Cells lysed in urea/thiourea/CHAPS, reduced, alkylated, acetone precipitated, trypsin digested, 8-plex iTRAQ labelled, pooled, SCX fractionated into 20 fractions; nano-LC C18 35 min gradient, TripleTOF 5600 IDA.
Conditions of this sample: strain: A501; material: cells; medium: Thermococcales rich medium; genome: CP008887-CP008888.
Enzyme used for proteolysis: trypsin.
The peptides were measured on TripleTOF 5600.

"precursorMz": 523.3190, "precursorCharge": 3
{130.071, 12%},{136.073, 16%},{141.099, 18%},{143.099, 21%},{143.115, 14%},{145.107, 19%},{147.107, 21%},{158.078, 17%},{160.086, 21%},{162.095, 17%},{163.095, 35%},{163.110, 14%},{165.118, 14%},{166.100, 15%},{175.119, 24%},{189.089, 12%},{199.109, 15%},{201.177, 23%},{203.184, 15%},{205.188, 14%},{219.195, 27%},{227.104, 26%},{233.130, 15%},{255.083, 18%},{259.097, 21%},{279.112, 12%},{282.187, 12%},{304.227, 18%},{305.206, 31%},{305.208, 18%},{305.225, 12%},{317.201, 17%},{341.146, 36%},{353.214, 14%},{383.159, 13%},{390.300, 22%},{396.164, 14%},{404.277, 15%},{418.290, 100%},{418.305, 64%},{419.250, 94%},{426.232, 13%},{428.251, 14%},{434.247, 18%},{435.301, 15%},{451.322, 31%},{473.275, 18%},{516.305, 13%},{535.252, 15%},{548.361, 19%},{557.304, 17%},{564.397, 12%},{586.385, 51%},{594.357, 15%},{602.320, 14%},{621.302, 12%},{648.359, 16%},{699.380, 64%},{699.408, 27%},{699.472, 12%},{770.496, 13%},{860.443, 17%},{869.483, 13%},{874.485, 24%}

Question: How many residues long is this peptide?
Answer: Residues: 12.

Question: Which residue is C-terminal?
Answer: R, that is, arginine.

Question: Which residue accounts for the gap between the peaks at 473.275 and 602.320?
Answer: Taking the difference yields 129.045, in agreement with glutamate (E), residue mass 129.043.

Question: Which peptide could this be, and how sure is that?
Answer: [iTRAQ8plex]-IPALAVPENIAR
How sure: high, 99%

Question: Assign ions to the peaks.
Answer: 418.290 b1; 699.380 y6; 586.385 b3; 341.146 int PEN; 175.119 y1; 390.300 a1; 473.275 y4; 602.320 y5; 869.483 y8; 426.232 y8-18^2; 770.496 b5; 699.472 b4

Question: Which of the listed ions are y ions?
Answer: y1, y4, y5, y6 and y8.

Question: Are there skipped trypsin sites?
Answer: It has none.

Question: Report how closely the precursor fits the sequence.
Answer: Since the calculated m/z is 523.3206, the error works out to -3.1 ppm.